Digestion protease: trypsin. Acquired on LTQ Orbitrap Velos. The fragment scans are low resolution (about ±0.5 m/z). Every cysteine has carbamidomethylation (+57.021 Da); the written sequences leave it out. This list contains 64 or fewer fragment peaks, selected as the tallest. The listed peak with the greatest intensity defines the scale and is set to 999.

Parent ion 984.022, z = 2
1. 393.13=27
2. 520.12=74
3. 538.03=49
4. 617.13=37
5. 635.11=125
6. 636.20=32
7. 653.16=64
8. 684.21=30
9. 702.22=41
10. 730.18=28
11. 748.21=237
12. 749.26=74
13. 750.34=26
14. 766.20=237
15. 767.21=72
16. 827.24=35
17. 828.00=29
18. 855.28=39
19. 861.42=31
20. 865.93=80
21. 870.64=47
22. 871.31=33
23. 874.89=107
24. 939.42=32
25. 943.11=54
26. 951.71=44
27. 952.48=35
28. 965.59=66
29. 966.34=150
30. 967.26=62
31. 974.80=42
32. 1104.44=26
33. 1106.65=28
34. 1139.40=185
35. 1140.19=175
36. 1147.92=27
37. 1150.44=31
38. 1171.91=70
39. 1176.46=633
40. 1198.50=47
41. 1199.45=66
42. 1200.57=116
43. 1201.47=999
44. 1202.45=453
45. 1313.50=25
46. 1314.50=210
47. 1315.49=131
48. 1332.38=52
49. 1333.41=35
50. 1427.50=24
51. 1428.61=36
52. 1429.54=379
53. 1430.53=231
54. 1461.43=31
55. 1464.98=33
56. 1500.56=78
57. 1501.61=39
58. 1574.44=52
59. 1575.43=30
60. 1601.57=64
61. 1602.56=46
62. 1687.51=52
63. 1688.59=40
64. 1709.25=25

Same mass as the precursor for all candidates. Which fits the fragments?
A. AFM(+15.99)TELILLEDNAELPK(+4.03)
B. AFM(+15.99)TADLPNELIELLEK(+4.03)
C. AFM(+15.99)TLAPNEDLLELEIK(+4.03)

The answer is B. Number of matched b and y ions: 3 for A, 19 for B and 11 for C.

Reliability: 0.99
Assigned peaks: 393.13 is y3, 520.12 is b5-H2O, 538.03 is b5, 617.13 is y5-H2O, 635.11 is y5, 636.20 is y5 M+1, 653.16 is b6, 730.18 is y6-H2O, 748.21 is y6, 749.26 is y6 M+1, 766.20 is b7, 767.21 is b7 M+1, 861.42 is y7, 874.89 is y15^2, 974.80 is precursor-H2O^2, 1104.44 is y9, 1201.47 is y10, 1202.45 is y10 M+1, 1314.50 is y11, 1315.49 is y11 M+1, 1332.38 is b12, 1333.41 is b12 M+1, 1429.54 is y12, 1430.53 is y12 M+1, 1461.43 is b13, 1500.56 is y13, 1501.61 is y13 M+1, 1574.44 is b14, 1575.43 is b14 M+1, 1601.57 is y14, 1602.56 is y14 M+1, 1687.51 is b15, 1688.59 is b15 M+1